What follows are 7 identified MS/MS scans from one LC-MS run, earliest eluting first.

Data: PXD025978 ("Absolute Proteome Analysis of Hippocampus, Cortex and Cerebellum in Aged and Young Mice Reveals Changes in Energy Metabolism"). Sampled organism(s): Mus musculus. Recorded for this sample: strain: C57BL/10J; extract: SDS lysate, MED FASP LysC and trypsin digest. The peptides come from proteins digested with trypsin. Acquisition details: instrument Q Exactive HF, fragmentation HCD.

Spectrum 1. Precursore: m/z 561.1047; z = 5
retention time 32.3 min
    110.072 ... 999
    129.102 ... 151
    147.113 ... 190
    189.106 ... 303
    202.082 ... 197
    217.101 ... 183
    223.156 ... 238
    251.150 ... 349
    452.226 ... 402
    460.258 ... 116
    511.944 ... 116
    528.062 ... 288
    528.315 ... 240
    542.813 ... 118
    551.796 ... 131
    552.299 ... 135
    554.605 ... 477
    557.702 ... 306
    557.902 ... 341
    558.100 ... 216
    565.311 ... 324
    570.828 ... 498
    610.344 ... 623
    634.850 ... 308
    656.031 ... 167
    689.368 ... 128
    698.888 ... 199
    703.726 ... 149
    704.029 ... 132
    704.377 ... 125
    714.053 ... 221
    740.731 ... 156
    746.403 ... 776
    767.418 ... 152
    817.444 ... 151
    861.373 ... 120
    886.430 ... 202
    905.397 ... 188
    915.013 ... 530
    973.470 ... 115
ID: HLSNLPSSHPVVHQQPARSEVPRTK
Confidence: 0.90
Molecular formula: C121H197N41O36
Calculated mass: 2800.4845 Da
Precursor error: +0.9 ppm
Source protein: APC membrane recruitment protein 2 (Amer2, Q8CCJ4)
Precursor neutral mass: 2800.487 Da
Residues whose order the peaks leave open: H1-L2, S3-N4, P10-V12, P16-T24
Interpreted peaks:
    110.072 ... 999 (imm(H))
    129.102 ... 151 (y1-H2O)
    147.113 ... 190 (y1)
    189.106 ... 303 (none)
    202.082 ... 197 (int(SN))
    217.101 ... 183 (none)
    223.156 ... 238 (a2)
    251.150 ... 349 (b2)
    452.226 ... 402 (b4)
    460.258 ... 116 (none)
    511.944 ... 116 (none)
    528.062 ... 288 (none)
    528.315 ... 240 (none)
    542.813 ... 118 (none)
    551.796 ... 131 (none)
    552.299 ... 135 (none)
    554.605 ... 477 (none)
    557.702 ... 306 (precursor-NH3^5)
    557.902 ... 341 (precursor-NH3^5 13C)
    558.100 ... 216 (precursor-NH3^5 13C2)
    565.311 ... 324 (b5)
    570.828 ... 498 (y10^2)
    610.344 ... 623 (y16^3)
    634.850 ... 308 (none)
    656.031 ... 167 (y17^3)
    689.368 ... 128 (none)
    698.888 ... 199 (y12^2)
    703.726 ... 149 (none)
    704.029 ... 132 (none)
    704.377 ... 125 (none)
    714.053 ... 221 (y19^3)
    740.731 ... 156 (none)
    746.403 ... 776 (y20^3)
    767.418 ... 152 (y13^2)
    817.444 ... 151 (none)
    861.373 ... 120 (none)
    886.430 ... 202 (none)
    905.397 ... 188 (none)
    915.013 ... 530 (y16^2)
    973.470 ... 115 (none)

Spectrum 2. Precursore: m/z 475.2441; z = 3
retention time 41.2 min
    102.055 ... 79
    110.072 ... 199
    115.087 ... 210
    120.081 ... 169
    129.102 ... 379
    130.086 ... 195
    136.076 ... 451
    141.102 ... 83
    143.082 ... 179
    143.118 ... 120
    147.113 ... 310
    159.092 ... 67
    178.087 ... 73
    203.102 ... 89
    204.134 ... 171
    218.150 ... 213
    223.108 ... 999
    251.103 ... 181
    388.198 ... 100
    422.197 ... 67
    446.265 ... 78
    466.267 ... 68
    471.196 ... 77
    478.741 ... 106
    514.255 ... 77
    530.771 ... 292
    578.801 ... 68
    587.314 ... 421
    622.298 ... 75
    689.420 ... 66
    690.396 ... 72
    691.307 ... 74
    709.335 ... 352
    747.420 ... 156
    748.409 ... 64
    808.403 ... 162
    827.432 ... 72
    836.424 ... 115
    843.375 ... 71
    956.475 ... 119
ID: SYLWARYHEAK
Confidence: 0.90
Molecular formula: C67H94N18O17
Calculated mass: 1422.7044 Da
Precursor error: +4.2 ppm
Source protein: 5'-nucleotidase domain-containing protein 3 (Nt5dc3, Q3UHB1)
Precursor neutral mass: 1422.710 Da
Residues whose order the peaks leave open: S1-Y2, W4-E9
Interpreted peaks:
    102.055 ... 79 (imm(E))
    110.072 ... 199 (imm(H))
    115.087 ... 210 (none)
    120.081 ... 169 (none)
    129.102 ... 379 (y1-H2O)
    130.086 ... 195 (y1-NH3)
    136.076 ... 451 (imm(Y))
    141.102 ... 83 (none)
    143.082 ... 179 (none)
    143.118 ... 120 (none)
    147.113 ... 310 (y1)
    159.092 ... 67 (imm(W))
    178.087 ... 73 (none)
    203.102 ... 89 (none)
    204.134 ... 171 (none)
    218.150 ... 213 (y2)
    223.108 ... 999 (a2)
    251.103 ... 181 (b2)
    388.198 ... 100 (none)
    422.197 ... 67 (none)
    446.265 ... 78 (none)
    466.267 ... 68 (none)
    471.196 ... 77 (none)
    478.741 ... 106 (none)
    514.255 ... 77 (none)
    530.771 ... 292 (y8^2)
    578.801 ... 68 (y9-NH3^2)
    587.314 ... 421 (y9^2)
    622.298 ... 75 (none)
    689.420 ... 66 (none)
    690.396 ... 72 (none)
    691.307 ... 74 (none)
    709.335 ... 352 (none)
    747.420 ... 156 (none)
    748.409 ... 64 (none)
    808.403 ... 162 (none)
    827.432 ... 72 (none)
    836.424 ... 115 (none)
    843.375 ... 71 (none)
    956.475 ... 119 (none)

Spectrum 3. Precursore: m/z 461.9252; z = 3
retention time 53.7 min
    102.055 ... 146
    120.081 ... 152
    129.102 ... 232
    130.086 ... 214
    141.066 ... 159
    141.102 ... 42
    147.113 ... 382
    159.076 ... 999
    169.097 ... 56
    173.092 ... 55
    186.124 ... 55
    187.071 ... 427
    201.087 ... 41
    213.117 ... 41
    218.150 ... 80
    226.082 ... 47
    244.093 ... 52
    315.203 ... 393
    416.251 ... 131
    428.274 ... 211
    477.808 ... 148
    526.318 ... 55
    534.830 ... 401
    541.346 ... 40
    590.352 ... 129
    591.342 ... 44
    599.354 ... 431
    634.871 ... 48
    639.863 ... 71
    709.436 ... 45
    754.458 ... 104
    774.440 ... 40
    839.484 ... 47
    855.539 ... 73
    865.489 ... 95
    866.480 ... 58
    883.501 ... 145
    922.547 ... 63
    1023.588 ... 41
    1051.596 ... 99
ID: DAENVGRLITPAK
Confidence: 0.99
Molecular formula: C59H102N18O20
Calculated mass: 1382.7518 Da
Precursor error: +1.4 ppm
Source protein: Calcium-dependent secretion activator 1 (Cadps, Q80TJ1)
Precursor neutral mass: 1382.754 Da
Residues whose order the peaks leave open: G6-I9
Interpreted peaks:
    102.055 ... 146 (imm(E))
    120.081 ... 152 (none)
    129.102 ... 232 (y1-H2O)
    130.086 ... 214 (y1-NH3)
    141.066 ... 159 (none)
    141.102 ... 42 (int(PA-CO))
    147.113 ... 382 (y1)
    159.076 ... 999 (a2)
    169.097 ... 56 (int(PA))
    173.092 ... 55 (int(AE-CO))
    186.124 ... 55 (none)
    187.071 ... 427 (b2)
    201.087 ... 41 (int(AE))
    213.117 ... 41 (none)
    218.150 ... 80 (y2)
    226.082 ... 47 (int(EN-H2O))
    244.093 ... 52 (int(EN))
    315.203 ... 393 (y3)
    416.251 ... 131 (y4)
    428.274 ... 211 (y8^2)
    477.808 ... 148 (y9^2)
    526.318 ... 55 (y10-NH3^2)
    534.830 ... 401 (y10^2)
    541.346 ... 40 (none)
    590.352 ... 129 (y11-H2O^2)
    591.342 ... 44 (none)
    599.354 ... 431 (y11^2)
    634.871 ... 48 (y12^2)
    639.863 ... 71 (none)
    709.436 ... 45 (none)
    754.458 ... 104 (none)
    774.440 ... 40 (none)
    839.484 ... 47 (none)
    855.539 ... 73 (y8)
    865.489 ... 95 (none)
    866.480 ... 58 (none)
    883.501 ... 145 (none)
    922.547 ... 63 (none)
    1023.588 ... 41 (none)
    1051.596 ... 99 (none)

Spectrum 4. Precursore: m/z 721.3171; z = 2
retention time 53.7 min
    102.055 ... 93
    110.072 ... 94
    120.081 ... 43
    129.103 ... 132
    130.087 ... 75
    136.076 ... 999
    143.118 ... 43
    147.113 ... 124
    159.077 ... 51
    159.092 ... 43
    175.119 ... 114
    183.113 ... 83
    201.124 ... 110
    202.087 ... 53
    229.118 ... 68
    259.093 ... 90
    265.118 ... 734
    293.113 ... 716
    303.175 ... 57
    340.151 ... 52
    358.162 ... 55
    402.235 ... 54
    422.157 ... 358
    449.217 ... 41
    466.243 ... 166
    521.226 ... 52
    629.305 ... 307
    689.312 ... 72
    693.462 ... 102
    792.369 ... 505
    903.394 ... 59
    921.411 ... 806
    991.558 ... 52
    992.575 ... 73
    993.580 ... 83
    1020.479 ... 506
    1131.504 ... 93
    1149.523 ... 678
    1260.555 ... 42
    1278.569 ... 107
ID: YEEVEYYYQR
Confidence: 0.99
Molecular formula: C67H88N14O22
Calculated mass: 1440.6198 Da
Precursor error: -0.1 ppm
Source protein: Kinesin light chain 1 (Klc1, O88447)
Precursor neutral mass: 1440.620 Da
Residues whose order the peaks leave open: none
Interpreted peaks:
    102.055 ... 93 (imm(E))
    110.072 ... 94 (none)
    120.081 ... 43 (none)
    129.103 ... 132 (none)
    130.087 ... 75 (none)
    136.076 ... 999 (imm(Y))
    143.118 ... 43 (none)
    147.113 ... 124 (none)
    159.077 ... 51 (none)
    159.092 ... 43 (none)
    175.119 ... 114 (y1)
    183.113 ... 83 (none)
    201.124 ... 110 (int(EV-CO))
    202.087 ... 53 (none)
    229.118 ... 68 (int(EV))
    259.093 ... 90 (int(EE))
    265.118 ... 734 (a2)
    293.113 ... 716 (b2)
    303.175 ... 57 (y2)
    340.151 ... 52 (int(EEV-H2O))
    358.162 ... 55 (int(EEV))
    402.235 ... 54 (none)
    422.157 ... 358 (b3)
    449.217 ... 41 (y3-NH3)
    466.243 ... 166 (y3)
    521.226 ... 52 (b4)
    629.305 ... 307 (y4)
    689.312 ... 72 (none)
    693.462 ... 102 (none)
    792.369 ... 505 (y5)
    903.394 ... 59 (y6-H2O)
    921.411 ... 806 (y6)
    991.558 ... 52 (none)
    992.575 ... 73 (none)
    993.580 ... 83 (none)
    1020.479 ... 506 (y7)
    1131.504 ... 93 (y8-H2O)
    1149.523 ... 678 (y8)
    1260.555 ... 42 (y9-H2O)
    1278.569 ... 107 (y9)

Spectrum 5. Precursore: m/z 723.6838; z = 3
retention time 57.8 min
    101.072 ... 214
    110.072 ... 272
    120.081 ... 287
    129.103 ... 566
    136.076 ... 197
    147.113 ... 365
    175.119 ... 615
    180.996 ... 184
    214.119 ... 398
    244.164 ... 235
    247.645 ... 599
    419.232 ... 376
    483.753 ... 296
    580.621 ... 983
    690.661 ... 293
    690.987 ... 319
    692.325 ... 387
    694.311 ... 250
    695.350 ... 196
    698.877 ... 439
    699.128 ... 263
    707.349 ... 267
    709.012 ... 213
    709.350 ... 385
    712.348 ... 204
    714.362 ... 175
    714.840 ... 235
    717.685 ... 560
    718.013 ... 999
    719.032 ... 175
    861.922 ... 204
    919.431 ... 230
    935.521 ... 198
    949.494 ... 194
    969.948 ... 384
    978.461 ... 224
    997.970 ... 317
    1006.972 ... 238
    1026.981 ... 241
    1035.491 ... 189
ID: VNTDAMRSAQEEITEYRR
Confidence: 0.90
Molecular formula: C88H145N29O33S
Calculated mass: 2168.0280 Da
Precursor error: +0.7 ppm
Source protein: Neurofilament heavy polypeptide (Nefh, P19246)
Precursor neutral mass: 2168.030 Da
Residues whose order the peaks leave open: T3-E11, I13-E15, Y16-R17
Interpreted peaks:
    101.072 ... 214 (imm(Q))
    110.072 ... 272 (none)
    120.081 ... 287 (none)
    129.103 ... 566 (none)
    136.076 ... 197 (imm(Y))
    147.113 ... 365 (none)
    175.119 ... 615 (y1)
    180.996 ... 184 (none)
    214.119 ... 398 (b2)
    244.164 ... 235 (none)
    247.645 ... 599 (y3^2)
    419.232 ... 376 (y6^2)
    483.753 ... 296 (y7^2)
    580.621 ... 983 (none)
    690.661 ... 293 (y17^3)
    690.987 ... 319 (none)
    692.325 ... 387 (none)
    694.311 ... 250 (none)
    695.350 ... 196 (none)
    698.877 ... 439 (none)
    699.128 ... 263 (none)
    707.349 ... 267 (y5-NH3)
    709.012 ... 213 (none)
    709.350 ... 385 (none)
    712.348 ... 204 (none)
    714.362 ... 175 (none)
    714.840 ... 235 (none)
    717.685 ... 560 (precursor-H2O^3)
    718.013 ... 999 (precursor-NH3^3)
    719.032 ... 175 (none)
    861.922 ... 204 (y14-NH3^2)
    919.431 ... 230 (y15-NH3^2)
    935.521 ... 198 (none)
    949.494 ... 194 (none)
    969.948 ... 384 (y16-NH3^2)
    978.461 ... 224 (y16^2)
    997.970 ... 317 (b17^2)
    1006.972 ... 238 (none)
    1026.981 ... 241 (y17-NH3^2)
    1035.491 ... 189 (y17^2)

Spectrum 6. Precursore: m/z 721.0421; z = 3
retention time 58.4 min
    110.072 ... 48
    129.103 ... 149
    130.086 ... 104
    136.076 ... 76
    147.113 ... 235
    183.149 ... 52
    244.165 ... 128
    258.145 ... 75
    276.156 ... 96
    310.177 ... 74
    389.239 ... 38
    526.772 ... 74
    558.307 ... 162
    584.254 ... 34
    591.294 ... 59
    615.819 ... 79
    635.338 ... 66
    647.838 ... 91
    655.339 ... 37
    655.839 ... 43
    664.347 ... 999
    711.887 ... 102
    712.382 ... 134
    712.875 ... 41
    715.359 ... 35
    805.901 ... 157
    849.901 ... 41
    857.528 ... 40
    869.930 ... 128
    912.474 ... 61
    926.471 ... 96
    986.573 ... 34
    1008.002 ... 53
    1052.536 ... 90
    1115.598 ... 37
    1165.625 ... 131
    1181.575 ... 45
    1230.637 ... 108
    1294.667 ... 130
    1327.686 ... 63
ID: RDFQPVREQIPEDQLYK
Confidence: 0.90
Molecular formula: C96H149N27O30
Calculated mass: 2160.0964 Da
Precursor error: +3.7 ppm
Source protein: Calcium-transporting ATPase (Atp2b3, Q0VF55)
Precursor neutral mass: 2160.104 Da
Residues whose order the peaks leave open: R1-I10, P11-D13
Interpreted peaks:
    110.072 ... 48 (none)
    129.103 ... 149 (y1-H2O)
    130.086 ... 104 (y1-NH3)
    136.076 ... 76 (imm(Y))
    147.113 ... 235 (y1)
    183.149 ... 52 (none)
    244.165 ... 128 (none)
    258.145 ... 75 (none)
    276.156 ... 96 (none)
    310.177 ... 74 (y2)
    389.239 ... 38 (none)
    526.772 ... 74 (none)
    558.307 ... 162 (none)
    584.254 ... 34 (none)
    591.294 ... 59 (none)
    615.819 ... 79 (none)
    635.338 ... 66 (b10^2)
    647.838 ... 91 (none)
    655.339 ... 37 (none)
    655.839 ... 43 (none)
    664.347 ... 999 (none)
    711.887 ... 102 (none)
    712.382 ... 134 (none)
    712.875 ... 41 (none)
    715.359 ... 35 (precursor-NH3^3)
    805.901 ... 157 (b13^2)
    849.901 ... 41 (none)
    857.528 ... 40 (none)
    869.930 ... 128 (b14^2)
    912.474 ... 61 (none)
    926.471 ... 96 (b15^2)
    986.573 ... 34 (none)
    1008.002 ... 53 (b16^2)
    1052.536 ... 90 (none)
    1115.598 ... 37 (none)
    1165.625 ... 131 (none)
    1181.575 ... 45 (none)
    1230.637 ... 108 (none)
    1294.667 ... 130 (none)
    1327.686 ... 63 (none)
Likely also present: IPDEELRQALEK, charge 2, m/z 720.89; its peaks: 276.156 y2, 389.239 y3, 584.254 b5, 1052.536 b9, 1165.625 b10, 1230.637 y10, 1294.667 b11, 1327.686 y11

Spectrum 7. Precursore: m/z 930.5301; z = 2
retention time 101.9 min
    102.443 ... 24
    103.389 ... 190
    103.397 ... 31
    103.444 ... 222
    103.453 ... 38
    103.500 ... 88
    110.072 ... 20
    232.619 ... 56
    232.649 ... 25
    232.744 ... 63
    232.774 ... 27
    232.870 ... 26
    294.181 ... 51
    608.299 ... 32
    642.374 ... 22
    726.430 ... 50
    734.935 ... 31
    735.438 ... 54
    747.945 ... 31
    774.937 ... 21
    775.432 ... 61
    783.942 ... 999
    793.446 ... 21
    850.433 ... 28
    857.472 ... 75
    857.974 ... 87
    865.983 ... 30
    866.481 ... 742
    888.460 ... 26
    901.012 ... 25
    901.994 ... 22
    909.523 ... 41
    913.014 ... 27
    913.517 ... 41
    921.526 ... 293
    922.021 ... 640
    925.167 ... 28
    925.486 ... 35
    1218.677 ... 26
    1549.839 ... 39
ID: LPFQRLVREIAQDFK
Confidence: 0.90
Molecular formula: C86H138N24O22
Calculated mass: 1859.0418 Da
Precursor error: +2.1 ppm
Precursor neutral mass: 1859.046 Da
Residues whose order the peaks leave open: L1-R5, L6-R8, E9-I10, A11-Q12
Interpreted peaks:
    102.443 ... 24 (none)
    103.389 ... 190 (none)
    103.397 ... 31 (none)
    103.444 ... 222 (none)
    103.453 ... 38 (none)
    103.500 ... 88 (none)
    110.072 ... 20 (none)
    232.619 ... 56 (none)
    232.649 ... 25 (none)
    232.744 ... 63 (none)
    232.774 ... 27 (none)
    232.870 ... 26 (none)
    294.181 ... 51 (y2)
    608.299 ... 32 (y5)
    642.374 ... 22 (b5)
    726.430 ... 50 (b12^2)
    734.935 ... 31 (none)
    735.438 ... 54 (none)
    747.945 ... 31 (none)
    774.937 ... 21 (b13-H2O^2)
    775.432 ... 61 (b13-NH3^2)
    783.942 ... 999 (b13^2)
    793.446 ... 21 (none)
    850.433 ... 28 (y7)
    857.472 ... 75 (b14^2)
    857.974 ... 87 (b14^2 13C)
    865.983 ... 30 (none)
    866.481 ... 742 (none)
    888.460 ... 26 (none)
    901.012 ... 25 (none)
    901.994 ... 22 (none)
    909.523 ... 41 (none)
    913.014 ... 27 (none)
    913.517 ... 41 (none)
    921.526 ... 293 (precursor-H2O^2)
    922.021 ... 640 (precursor-NH3^2)
    925.167 ... 28 (none)
    925.486 ... 35 (none)
    1218.677 ... 26 (y10)
    1549.839 ... 39 (b13-NH3)